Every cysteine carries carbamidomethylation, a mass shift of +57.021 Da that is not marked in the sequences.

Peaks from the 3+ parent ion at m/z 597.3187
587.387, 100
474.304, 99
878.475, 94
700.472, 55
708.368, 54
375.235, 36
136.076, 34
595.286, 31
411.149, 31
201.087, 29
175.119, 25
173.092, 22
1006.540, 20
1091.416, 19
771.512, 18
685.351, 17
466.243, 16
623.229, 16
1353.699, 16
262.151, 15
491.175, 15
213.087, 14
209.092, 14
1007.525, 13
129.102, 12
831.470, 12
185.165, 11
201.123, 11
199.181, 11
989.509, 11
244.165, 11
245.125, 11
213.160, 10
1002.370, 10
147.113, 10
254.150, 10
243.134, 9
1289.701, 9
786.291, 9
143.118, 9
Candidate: AEASLVNVQGILEQYR
How sure: confident
Other possibilities: none
Molecular formula: C78H128N22O26
Cleavages seen: 8 of 15
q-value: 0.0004
From protein: GPI ethanolamine phosphate transferase 1 (SMACR_01837, A0A8S9A8C9)
Residues: 376-391
Protein's organism: Sordaria macrospora
Observed mass: 1788.934 Da
Residues whose order the peaks leave open: A1-E2, A3-N7, G10-I11, Q14-Y15
Peaks accounted for:
587.387, 100 <?>
474.304, 99 <?>
878.475, 94 <y7>
700.472, 55 <?>
708.368, 54 <y5>
375.235, 36 <?>
136.076, 34 <immonium Y>
595.286, 31 <y4>
411.149, 31 <?>
201.087, 29 <b2>
175.119, 25 <y1>
173.092, 22 <a2>
1006.540, 20 <y8>
1091.416, 19 <?>
771.512, 18 <?>
685.351, 17 <b7>
466.243, 16 <y3>
623.229, 16 <?>
1353.699, 16 <?>
262.151, 15 <?>
491.175, 15 <?>
213.087, 14 <?>
209.092, 14 <?>
1007.525, 13 <?>
129.102, 12 <?>
831.470, 12 <?>
185.165, 11 <?>
201.123, 11 <?>
199.181, 11 <?>
989.509, 11 <y8-NH3>
244.165, 11 <?>
245.125, 11 <?>
213.160, 10 <?>
1002.370, 10 <?>
147.113, 10 <?>
254.150, 10 <?>
243.134, 9 <?>
1289.701, 9 <?>
786.291, 9 <?>
143.118, 9 <?>

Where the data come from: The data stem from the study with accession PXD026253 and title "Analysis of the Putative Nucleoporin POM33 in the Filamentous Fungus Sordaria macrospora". In terms of species, the sample is from Sordaria macrospora. Conditions of this sample: material: mycelium; medium: biomalt maize medium (BMM), liquid; time: 3 days growth; extract: anti-TagRFP-T pulldown, in-gel tryptic digest. Digestion enzyme: trypsin. What were the spectra measured on? Q Exactive HF. Fragment peaks have been charge-reduced to 1+ wherever their charge could be determined.